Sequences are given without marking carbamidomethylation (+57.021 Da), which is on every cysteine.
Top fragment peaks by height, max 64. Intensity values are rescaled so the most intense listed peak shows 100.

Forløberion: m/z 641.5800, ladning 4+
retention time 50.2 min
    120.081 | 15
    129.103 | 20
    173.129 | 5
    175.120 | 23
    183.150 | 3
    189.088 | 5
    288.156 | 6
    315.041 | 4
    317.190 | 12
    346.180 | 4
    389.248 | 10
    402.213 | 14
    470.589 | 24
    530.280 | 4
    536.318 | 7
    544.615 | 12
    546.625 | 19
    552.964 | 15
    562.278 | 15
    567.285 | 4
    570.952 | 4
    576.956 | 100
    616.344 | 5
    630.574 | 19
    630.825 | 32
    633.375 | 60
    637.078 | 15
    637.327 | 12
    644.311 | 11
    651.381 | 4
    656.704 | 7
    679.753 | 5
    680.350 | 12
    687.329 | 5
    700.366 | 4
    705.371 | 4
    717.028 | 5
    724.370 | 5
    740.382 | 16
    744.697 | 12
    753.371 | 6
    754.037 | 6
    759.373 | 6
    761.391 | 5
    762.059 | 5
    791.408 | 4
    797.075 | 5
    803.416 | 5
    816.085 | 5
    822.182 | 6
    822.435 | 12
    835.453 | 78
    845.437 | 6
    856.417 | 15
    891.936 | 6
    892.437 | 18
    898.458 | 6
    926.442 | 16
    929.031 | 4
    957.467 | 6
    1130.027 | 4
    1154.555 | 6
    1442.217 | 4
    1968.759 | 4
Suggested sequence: TSRAFFSEVERRFDAMPFTLR
Confidence: confident
Theoretical neutral mass: 2562.2802 Da; Intensity explained: 62%; Bond coverage: 10 of 20; Species: Homo sapiens; Observed mass: 2562.291 Da
Peak annotations: {"y1": 175.120, "y3": 389.248, "y4": 536.318, "y5": 633.375, "y5^2": 317.190, "y7": 835.453, "y11^2": 705.371, "y11^3": 470.589, "y13^3": 546.625, "y18^3": 740.382, "b2": 189.088, "b8": 926.442, "b10": 1154.555, "b14^3": 576.956, "b16^3": 644.311, "b19^3": 759.373, "b20^3": 797.075, "y5-17": 616.344, "y12-17^2": 761.391, "b14-17^2": 856.417, "b15-17^2": 891.936, "b16-17^2": 957.467, "b19-17^2": 1130.027, "precursor-18^4": 637.078, "precursor-17^4": 637.327, "int. PFT": 346.180, "imm F": 120.081}

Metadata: The origin of the sample is Homo sapiens. Protein cleavage by trypsin. Fragmentation = HCD.